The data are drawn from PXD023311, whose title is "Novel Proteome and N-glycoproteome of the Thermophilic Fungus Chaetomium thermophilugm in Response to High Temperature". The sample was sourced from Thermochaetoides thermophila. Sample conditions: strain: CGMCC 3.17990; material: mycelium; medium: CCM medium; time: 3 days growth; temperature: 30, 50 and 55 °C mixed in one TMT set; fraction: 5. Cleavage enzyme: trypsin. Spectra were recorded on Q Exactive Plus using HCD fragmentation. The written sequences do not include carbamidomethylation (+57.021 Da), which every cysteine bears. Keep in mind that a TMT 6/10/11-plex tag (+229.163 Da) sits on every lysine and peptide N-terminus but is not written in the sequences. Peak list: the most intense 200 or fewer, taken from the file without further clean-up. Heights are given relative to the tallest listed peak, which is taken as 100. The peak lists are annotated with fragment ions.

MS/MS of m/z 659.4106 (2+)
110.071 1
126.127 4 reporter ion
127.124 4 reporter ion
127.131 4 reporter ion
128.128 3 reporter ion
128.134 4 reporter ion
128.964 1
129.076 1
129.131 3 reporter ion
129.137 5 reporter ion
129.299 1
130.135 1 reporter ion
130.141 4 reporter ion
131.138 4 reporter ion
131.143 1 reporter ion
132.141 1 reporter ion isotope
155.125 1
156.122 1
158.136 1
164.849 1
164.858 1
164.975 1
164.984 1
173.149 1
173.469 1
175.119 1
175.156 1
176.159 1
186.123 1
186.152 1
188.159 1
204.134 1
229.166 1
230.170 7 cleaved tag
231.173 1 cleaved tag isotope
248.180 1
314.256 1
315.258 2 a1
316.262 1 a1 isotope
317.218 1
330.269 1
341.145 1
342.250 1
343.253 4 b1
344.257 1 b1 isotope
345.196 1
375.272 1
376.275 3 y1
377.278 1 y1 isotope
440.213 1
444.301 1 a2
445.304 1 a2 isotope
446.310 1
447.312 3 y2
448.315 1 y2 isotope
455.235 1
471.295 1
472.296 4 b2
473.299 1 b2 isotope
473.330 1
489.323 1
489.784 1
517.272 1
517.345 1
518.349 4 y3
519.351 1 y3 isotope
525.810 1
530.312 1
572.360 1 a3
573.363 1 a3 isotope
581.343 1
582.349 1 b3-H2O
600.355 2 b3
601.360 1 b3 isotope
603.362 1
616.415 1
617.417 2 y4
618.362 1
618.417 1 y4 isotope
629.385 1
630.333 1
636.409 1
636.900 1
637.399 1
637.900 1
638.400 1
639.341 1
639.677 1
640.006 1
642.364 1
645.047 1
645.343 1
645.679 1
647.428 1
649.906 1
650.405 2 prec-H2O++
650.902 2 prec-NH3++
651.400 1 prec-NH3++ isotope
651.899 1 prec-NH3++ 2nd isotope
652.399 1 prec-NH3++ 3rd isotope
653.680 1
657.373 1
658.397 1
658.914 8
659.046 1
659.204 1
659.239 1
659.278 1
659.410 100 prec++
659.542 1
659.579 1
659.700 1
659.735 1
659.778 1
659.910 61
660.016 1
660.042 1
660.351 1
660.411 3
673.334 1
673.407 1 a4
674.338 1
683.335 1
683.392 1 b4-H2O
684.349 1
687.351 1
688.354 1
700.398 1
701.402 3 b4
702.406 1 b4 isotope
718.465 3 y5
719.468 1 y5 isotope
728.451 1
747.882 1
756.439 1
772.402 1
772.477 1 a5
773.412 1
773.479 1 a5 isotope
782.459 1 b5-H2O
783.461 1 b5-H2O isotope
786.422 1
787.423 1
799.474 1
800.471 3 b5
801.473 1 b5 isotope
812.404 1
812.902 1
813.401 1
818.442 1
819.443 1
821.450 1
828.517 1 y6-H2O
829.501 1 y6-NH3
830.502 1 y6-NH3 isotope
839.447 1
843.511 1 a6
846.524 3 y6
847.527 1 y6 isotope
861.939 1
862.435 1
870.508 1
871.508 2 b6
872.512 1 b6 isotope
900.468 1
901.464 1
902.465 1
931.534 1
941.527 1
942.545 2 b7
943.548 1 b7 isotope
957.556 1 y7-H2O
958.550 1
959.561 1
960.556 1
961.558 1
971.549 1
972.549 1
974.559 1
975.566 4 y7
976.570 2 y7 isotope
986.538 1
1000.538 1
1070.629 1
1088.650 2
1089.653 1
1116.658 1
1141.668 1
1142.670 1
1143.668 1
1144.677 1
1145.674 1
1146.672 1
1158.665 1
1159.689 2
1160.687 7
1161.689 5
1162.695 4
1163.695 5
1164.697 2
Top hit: IEQTVAAK
Confidence: high, 99%
Other possibilities: none in contention
Modifications: only the fixed ones
Chemical formula: C53[13C]8H106N12[15N]2O17
Calculated mass: 1316.8069 Da
Error: -0.2 ppm
Intensity explained: 62%
Bond coverage: 7 of 7
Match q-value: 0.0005
Species: Chaetomium thermophilum
Precursor neutral mass: 1316.807 Da